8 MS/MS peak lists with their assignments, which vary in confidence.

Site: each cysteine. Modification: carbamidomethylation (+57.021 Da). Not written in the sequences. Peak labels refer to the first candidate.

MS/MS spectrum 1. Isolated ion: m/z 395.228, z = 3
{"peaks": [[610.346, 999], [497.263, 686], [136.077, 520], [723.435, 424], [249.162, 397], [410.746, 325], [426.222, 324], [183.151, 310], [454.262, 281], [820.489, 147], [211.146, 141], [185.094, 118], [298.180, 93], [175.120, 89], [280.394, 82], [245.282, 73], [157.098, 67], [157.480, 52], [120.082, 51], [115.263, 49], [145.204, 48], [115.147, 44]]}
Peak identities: y1 +R (175.120); y3 +HN (426.222); y4 +A (497.263); y5 +I (610.346); y6 +I (723.435); y7 +P (820.489); y7²⁺ (410.746); y8²⁺ +S (454.262); a2 (249.162); int(SP-CO) (157.098); int(PI-CO) (183.151); int(SP) (185.094); int(PI) (211.146); int(SPI) (298.180); immonium Y (136.077)
Top hit: IYSPIIAHNR [99%]
Share of listed intensity explained: 92%; From protein: Trafficking protein particle complex subunit 9 (TRAPPC9, Q96Q05); Measured neutral mass: 1182.662 Da; Order not shown by the fragments: I1-Y2, H8-N9

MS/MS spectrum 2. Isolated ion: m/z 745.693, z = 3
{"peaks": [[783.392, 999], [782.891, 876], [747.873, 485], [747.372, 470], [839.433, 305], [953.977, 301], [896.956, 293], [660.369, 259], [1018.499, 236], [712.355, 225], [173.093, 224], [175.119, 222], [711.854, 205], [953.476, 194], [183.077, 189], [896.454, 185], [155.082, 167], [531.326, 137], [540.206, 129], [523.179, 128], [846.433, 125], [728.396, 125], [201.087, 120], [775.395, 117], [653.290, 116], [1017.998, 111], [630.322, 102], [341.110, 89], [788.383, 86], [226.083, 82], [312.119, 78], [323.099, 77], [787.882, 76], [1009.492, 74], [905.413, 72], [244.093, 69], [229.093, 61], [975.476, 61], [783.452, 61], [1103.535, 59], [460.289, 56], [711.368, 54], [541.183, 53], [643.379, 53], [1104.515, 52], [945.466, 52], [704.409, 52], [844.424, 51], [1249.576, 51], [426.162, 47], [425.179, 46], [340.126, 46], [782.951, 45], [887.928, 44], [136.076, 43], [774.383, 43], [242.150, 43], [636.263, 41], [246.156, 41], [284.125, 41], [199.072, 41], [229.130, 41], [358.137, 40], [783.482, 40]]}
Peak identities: y1 +R (175.119); y2 +A (246.156); y4 +TL (460.289); y5 +A (531.326); y6 +E (660.369); y7 +D (775.395); y8 +A (846.433); y9 +E (975.476); y10 +Q (1103.535); y11²⁺ +R (630.322); y12²⁺ +Y (711.854); y13²⁺ +A (747.372); y14²⁺ +A (782.891); y15²⁺ +L (839.433); y16²⁺ +N (896.454); y17²⁺ +N (953.476); y18²⁺ +E (1017.998); b2 +EA (201.087); y2-NH3 (229.130); y14-NH3²⁺ (774.383); y18-NH3²⁺ (1009.492); b2-H2O (183.077); b3-H2O (312.119); b4-H2O (426.162); b5-H2O (540.206); b6-H2O (653.290); a2 (173.093); int(EN-H2O) (226.083); int(NN) (229.093); int(EN) (244.093); int(ENN-H2O) (340.126); int(ENN) (358.137); immonium Y (136.076); y12²⁺ isotope (712.355); y13²⁺ isotope (747.873); y14²⁺ isotope (783.392); y16²⁺ isotope (896.956); y17²⁺ isotope (953.977); y18²⁺ isotope (1018.499)
Top hit: EAENNLAAYRQEADEATLAR [99%]
Share of listed intensity explained: 82%; From protein: Glial fibrillary acidic protein (GFAP, P14136); Measured neutral mass: 2234.057 Da; Order not shown by the fragments: E1-A2, T17-L18

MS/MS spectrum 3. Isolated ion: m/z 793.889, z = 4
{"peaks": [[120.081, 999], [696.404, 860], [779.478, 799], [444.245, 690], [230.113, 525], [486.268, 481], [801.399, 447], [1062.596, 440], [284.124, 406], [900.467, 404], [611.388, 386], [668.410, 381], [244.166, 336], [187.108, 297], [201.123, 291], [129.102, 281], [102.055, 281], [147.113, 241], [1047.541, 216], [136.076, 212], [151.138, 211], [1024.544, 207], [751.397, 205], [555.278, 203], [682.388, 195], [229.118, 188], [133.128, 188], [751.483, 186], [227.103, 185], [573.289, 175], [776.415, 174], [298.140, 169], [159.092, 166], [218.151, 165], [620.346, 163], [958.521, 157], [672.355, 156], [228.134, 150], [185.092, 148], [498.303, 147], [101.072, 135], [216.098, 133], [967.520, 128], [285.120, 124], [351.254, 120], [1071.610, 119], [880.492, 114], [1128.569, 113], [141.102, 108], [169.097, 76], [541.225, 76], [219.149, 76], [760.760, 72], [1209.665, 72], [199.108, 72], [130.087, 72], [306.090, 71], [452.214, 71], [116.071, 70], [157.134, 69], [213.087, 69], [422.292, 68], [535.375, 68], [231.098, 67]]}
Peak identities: y1 +K (147.113); y2 +A (218.151); y4 +PE (444.245); y5 +E (573.289); y6 +V (672.355); y7 +E (801.399); y8 +V (900.467); y9 +F (1047.541); b4 (486.268); b6 +PL (696.404); b8 +PS (880.492); b9 +S (967.520); b10 +G (1024.544); y1-H2O (129.102); y1-NH3 (130.087); y2-NH3 (201.123); y5-H2O (555.278); a6 (668.410); int(PS) (185.092); int(EP-CO) (199.108); int(PD) (213.087); int(EP) (227.103); int(GGL) (228.134); int(VE) (229.118); int(PEA) (298.140); int(PSSGPD) (541.225); immonium E (102.055); immonium F (120.081)
Top hit: RSLEPLPSSGPDFGGLGEEAEFVEVEPEAK [90%]
Share of listed intensity explained: 53%; From protein: Sorting and assembly machinery component 50 homolog (SAMM50, Q9Y512); Measured neutral mass: 3171.527 Da; Order not shown by the fragments: R1-E4, P5-L6, P7-S8, P11-E21, P27-E28

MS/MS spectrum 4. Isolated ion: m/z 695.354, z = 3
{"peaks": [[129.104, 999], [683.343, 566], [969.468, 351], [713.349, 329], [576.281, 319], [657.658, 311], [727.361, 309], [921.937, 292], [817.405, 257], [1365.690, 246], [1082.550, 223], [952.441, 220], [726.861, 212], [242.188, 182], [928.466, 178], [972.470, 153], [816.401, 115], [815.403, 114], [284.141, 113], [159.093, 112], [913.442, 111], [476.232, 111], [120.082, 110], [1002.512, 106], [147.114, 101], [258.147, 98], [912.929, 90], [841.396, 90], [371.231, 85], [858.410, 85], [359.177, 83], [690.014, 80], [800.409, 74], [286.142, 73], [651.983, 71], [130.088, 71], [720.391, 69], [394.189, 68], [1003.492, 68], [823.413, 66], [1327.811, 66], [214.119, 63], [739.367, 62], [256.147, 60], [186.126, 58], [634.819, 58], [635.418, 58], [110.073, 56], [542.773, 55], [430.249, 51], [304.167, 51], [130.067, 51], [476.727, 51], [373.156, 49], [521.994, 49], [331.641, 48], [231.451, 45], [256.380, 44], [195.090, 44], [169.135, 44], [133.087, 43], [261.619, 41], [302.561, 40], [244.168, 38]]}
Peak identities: y1 +K (147.114); y5 (576.281); y6 +H (713.349); y7 +Q (841.396); y8 +Q (969.468); y9 +I (1082.550); y10²⁺ +W (634.819); y11 +P (1365.690); y11²⁺ (683.343); y12²⁺ +S (726.861); y15²⁺ +ENF (921.937); y16³⁺ +K (657.658); b2 +LK (242.188); b3 +E (371.231); b8 (1002.512); y1-H2O (129.104); y1-NH3 (130.088); y2-H2O (258.147); y2-NH3²⁺ (130.067); y8-NH3 (952.441); y8-H2O²⁺ (476.232); y8-NH3²⁺ (476.727); y15-H2O²⁺ (912.929); int(HG) (195.090); int(PW-CO) (256.147); int(PW) (284.141); int(GWE) (373.156); int(QQH) (394.189); immonium H (110.073); immonium F (120.082); immonium W (159.093); y12²⁺ isotope (727.361)
Top hit: LKENFSPWIQQHGGWEK [99%]
Share of listed intensity explained: 71%; From protein: Apoptosis facilitator Bcl-2-like protein 14 (BCL2L14, Q9BZR8); Measured neutral mass: 2083.040 Da; Order not shown by the fragments: N4-F5, G13-E16

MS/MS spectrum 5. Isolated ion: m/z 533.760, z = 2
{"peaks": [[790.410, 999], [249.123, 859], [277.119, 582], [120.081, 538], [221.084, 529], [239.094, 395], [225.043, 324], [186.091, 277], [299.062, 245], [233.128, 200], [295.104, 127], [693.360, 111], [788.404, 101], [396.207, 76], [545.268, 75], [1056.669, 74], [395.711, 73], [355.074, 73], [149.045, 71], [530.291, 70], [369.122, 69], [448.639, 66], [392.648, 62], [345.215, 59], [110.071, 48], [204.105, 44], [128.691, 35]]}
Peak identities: y3 +YLT (396.207); immonium H (110.071)
Top hit: YLPCHYLT [50%] / FEPYANPTK [10%]
Measured neutral mass: 1065.505 Da

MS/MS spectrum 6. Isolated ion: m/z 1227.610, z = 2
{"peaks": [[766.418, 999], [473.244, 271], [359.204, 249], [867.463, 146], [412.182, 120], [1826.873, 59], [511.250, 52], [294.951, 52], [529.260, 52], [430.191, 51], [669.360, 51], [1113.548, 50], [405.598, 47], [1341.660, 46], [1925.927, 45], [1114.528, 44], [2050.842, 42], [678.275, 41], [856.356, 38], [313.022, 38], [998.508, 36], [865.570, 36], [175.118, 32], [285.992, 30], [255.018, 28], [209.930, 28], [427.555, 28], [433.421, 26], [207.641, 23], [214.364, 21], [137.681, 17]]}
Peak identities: y1 +R (175.118); y3 +PS (359.204); y4 +N (473.244); y6 +PV (669.360); y7 +P (766.418); y8 +T (867.463); y9 +M (998.508); y10 +D (1113.548); y17 (1826.873); y18 +V (1925.927); b4 (430.191); b5 +V (529.260); b11 (1114.528); b13 +LN (1341.660); b4-H2O (412.182); b5-H2O (511.250)
Top hit: VDQSVVN[Deamidated]SGNLLNDMTPPVNPSR [40%] / VDQSVVNSGNLLN[Deamidated]DMTPPVNPSR [20%] / VDQSVVNSGN[Deamidated]LLNDMTPPVNPSR [20%] / VDQSVVNSGNLLNDMTPPVNPSR with an M+1 precursor [5%]
From protein: Calnexin (CANX, P27824); Measured neutral mass: 2453.205 Da

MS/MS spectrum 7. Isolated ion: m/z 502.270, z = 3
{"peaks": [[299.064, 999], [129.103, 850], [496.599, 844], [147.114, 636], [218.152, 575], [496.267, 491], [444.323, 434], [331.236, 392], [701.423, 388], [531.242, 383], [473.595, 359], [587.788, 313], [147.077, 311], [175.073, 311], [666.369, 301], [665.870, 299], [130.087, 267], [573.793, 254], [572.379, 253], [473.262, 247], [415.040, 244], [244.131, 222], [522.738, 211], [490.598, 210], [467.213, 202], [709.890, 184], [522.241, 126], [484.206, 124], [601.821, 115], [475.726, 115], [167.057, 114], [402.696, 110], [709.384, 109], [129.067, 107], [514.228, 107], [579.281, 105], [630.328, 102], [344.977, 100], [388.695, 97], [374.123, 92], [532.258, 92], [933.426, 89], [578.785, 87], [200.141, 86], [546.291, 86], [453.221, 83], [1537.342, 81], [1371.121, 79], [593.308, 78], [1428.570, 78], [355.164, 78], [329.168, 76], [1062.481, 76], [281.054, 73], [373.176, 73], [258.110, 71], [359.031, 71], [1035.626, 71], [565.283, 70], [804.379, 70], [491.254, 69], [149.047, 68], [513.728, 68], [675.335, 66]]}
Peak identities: y1 +K (147.114); y2 +A (218.152); y3 +L (331.236); y4 +I (444.323); y5 +Q (572.379); y6 +E (701.423); y10²⁺ (601.821); y11²⁺ +K (665.870); y12²⁺ +S (709.384); y12³⁺ (473.262); b2 +SS (175.073); b5 +KKD (546.291); b6 +E (675.335); b7 +E (804.379); b7²⁺ (402.696); b8 +E (933.426); b8²⁺ (467.213); b9²⁺ +Q (531.242); b10²⁺ +I (587.788); y1-H2O (129.103); y1-NH3 (130.087); y2-H2O (200.141); y10-NH3²⁺ (593.308); b6-H2O²⁺ (329.168); b9-H2O²⁺ (522.241); b9-NH3²⁺ (522.738); b10-H2O²⁺ (578.785); b10-NH3²⁺ (579.281); a2 (147.077); prec-H2O³⁺ (496.267); prec-NH3³⁺ (496.599); int(KD) (244.131); int(EQ) (258.110); int(KDE-H2O) (355.164); int(KDE) (373.176); int(DEE) (374.123); y12³⁺ isotope (473.595); y11²⁺ isotope (666.369); y12²⁺ isotope (709.890)
Top hit: SSKKDEEEQILAK [99%]
Share of listed intensity explained: 74%; From protein: Apoptosis facilitator Bcl-2-like protein 14 (BCL2L14, Q9BZR8); Measured neutral mass: 1503.788 Da; Order not shown by the fragments: K4-D5

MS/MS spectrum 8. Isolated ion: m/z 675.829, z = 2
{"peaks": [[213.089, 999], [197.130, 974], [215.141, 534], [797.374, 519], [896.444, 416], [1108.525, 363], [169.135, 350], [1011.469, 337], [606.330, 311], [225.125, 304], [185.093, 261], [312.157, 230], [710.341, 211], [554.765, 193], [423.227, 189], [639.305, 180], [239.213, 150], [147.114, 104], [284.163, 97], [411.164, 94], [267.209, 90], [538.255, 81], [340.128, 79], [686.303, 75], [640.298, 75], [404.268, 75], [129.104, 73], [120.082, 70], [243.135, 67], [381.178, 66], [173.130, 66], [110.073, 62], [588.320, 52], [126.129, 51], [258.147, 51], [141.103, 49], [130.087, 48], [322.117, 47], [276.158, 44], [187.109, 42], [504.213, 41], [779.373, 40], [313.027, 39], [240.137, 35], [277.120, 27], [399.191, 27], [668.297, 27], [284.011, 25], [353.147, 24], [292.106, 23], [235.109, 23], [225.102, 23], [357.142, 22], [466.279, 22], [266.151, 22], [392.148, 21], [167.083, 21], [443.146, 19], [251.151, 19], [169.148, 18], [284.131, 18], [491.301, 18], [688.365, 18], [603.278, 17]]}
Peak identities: y1 +K (147.114); y2 +E (276.158); y3 +F (423.227); y4 +D (538.255); y5 +T (639.305); y6 +A (710.341); y7 +S (797.374); y7²⁺ (399.191); y8 +V (896.444); y9 +D (1011.469); y10 +P (1108.525); y10²⁺ (554.765); b2 +[Acetyl]-SL (243.135); y1-H2O (129.104); y1-NH3 (130.087); y2-H2O (258.147); b2-H2O (225.125); a2 (215.141); int(PD-CO) (185.093); int(VS) (187.109); int(PD) (213.089); int(FE) (277.120); int(PDV) (312.157); int(DFE) (392.148); immonium F (120.082)
Top hit: [Acetyl]-SLPDVSATDFEK [99%]
Share of listed intensity explained: 62%; From protein: Ketohexokinase (KHK, P50053); Measured neutral mass: 1349.643 Da; Order not shown by the fragments: S1-L2

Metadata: Source organism: Homo sapiens. Fragmented using HCD.